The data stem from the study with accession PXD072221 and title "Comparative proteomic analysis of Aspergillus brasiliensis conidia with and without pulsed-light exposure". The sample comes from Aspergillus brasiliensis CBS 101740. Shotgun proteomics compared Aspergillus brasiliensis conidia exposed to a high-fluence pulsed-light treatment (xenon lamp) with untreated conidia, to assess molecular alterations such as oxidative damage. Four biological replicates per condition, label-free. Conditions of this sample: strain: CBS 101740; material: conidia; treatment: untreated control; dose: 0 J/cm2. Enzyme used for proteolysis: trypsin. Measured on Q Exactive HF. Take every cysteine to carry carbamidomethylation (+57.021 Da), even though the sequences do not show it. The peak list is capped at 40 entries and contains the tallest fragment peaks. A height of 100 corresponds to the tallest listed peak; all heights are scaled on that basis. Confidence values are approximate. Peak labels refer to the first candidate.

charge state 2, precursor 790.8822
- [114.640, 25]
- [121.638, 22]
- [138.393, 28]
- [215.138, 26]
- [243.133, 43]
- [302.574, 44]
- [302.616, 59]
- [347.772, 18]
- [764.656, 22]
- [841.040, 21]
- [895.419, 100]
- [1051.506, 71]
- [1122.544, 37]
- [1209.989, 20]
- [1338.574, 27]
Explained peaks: 215.138 a2 | 243.133 b2 | 895.419 y7 | 1051.506 y9 | 1122.544 y10
Peptide: LESEAGVTYNDVQR
Posterior probability: 0.90
Precursor mass error: +1.3 ppm
Matched intensity: 49%
Protein match: Phospholipase (ASPBRDRAFT_29331, A0A1L9ULB3)
Residues: 515-528
Protein's organism: Aspergillus brasiliensis
Neutral mass: 1579.750 Da
Order taken from the database: L1-E2, S3-E4, G6-V7, T8-R14